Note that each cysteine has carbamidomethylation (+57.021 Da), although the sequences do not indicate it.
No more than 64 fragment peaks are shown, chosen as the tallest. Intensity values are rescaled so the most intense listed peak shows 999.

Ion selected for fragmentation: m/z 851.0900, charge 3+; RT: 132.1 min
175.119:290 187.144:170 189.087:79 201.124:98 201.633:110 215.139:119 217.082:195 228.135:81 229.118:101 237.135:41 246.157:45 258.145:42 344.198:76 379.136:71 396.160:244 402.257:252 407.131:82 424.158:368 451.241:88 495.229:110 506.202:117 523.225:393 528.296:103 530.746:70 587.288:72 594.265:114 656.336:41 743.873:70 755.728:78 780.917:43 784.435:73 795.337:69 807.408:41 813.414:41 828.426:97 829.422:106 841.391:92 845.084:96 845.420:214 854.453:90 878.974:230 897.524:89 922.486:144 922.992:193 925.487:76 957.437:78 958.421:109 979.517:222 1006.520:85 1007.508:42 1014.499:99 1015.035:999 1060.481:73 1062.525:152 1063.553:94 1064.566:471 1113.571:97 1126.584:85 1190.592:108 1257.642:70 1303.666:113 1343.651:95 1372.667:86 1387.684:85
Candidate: N[+0.9840]GNHVANSPVSIMVVQSEIGDARR
Confidence: 65%
Alternatives: NGN[+0.9840]HVANSPVSIMVVQSEIGDARR (confidence 25%)
Source protein: Filamin-B (FLNB, O75369)
Organism: Homo sapiens
Explained peaks (first sequence): 175.119: y_1, 402.257: y_3, 201.633: y_3++, 344.198: y_6++, 780.917: y_14++, 878.974: y_16++, 922.486: y_17++, 979.517: y_18++, 1015.035: y_19++, 1064.566: y_20++, 755.728: y_21+++, 424.158: b_4, 523.225: b_5, 594.265: b_6, 795.337: b_8, 1014.499: y_9-NH3, 1113.571: y_10-NH3, 1006.520: y_19-NH3++, 407.131: b_4-NH3, 506.202: b_5-NH3, 1060.481: b_11-H2O, 530.746: b_11-H2O++, 587.288: b_12-H2O++, 396.160: a_4, 495.229: a_5, 845.084: precursor-H2O+++, 845.420: precursor-NH3+++, 201.124: int. SI, 228.135: int. VQ, 237.135: int. HV, 922.992: y_17++ M+1
Another precursor seems to contribute: SEIDMNDIKAFYQK/2 at m/z 851.41, with 217.082: b_2, 784.435: y_6, 897.524: y_7, 1126.584: y_9, 1372.667: y_11

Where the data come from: This sample is of Homo sapiens origin. Protease for the digest: trypsin. The data were collected using HCD fragmentation.